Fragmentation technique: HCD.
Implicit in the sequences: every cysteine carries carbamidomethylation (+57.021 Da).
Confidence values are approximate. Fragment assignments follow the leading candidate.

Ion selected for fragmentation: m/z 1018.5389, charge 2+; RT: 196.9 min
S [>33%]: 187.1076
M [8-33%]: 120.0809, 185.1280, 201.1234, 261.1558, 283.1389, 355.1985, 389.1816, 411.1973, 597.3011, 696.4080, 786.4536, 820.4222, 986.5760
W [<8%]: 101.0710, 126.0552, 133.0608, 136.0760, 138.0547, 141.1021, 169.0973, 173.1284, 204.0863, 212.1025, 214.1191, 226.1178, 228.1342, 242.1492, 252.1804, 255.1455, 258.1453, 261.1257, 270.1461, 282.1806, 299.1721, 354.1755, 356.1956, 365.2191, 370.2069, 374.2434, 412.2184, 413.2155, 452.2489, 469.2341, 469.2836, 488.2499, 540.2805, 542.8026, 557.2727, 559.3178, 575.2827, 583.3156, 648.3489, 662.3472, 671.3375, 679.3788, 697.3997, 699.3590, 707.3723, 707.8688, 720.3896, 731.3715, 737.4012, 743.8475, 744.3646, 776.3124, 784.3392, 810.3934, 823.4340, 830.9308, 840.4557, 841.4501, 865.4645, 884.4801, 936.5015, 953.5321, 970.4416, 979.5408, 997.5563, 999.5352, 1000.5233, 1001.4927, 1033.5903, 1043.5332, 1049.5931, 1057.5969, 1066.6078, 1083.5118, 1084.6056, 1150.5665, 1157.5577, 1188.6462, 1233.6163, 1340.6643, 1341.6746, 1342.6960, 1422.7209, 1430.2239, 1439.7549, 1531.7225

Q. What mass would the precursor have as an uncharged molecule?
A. Subtract 1.00728 from the m/z and multiply the result by 2: 2035.063 Da.

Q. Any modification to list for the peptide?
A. No reportable modification.

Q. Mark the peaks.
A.
mz,ion
187.1076,y2
597.3011,y8
355.1985,y4
283.1389,internal AGGP
201.1234,internal SL
696.4080,b7
185.1280,b2
212.1025,internal GGP
173.1284,internal SL-CO
970.4416,y11
412.2184,y5
679.3788,b7-NH3
226.1178,internal GPA
583.3156,b6
1066.6078,b11
452.2489,b5-NH3
169.0973,y2-H2O
1439.7549,b14
370.2069,b4
1341.6746,y15 13C
228.1342,internal NI
540.2805,y7
936.5015,b10-NH3
953.5321,b10
1340.6643,y15
840.4557,b9
299.1721,internal LAN
1049.5931,b11-NH3
1422.7209,b14-NH3
469.2341,y6
823.4340,b9-NH3
469.2836,b5
258.1453,y3
214.1191,internal NV
1083.5118,y12

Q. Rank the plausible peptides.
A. ALANVNIGSLICNVGAGGPAPA [99%]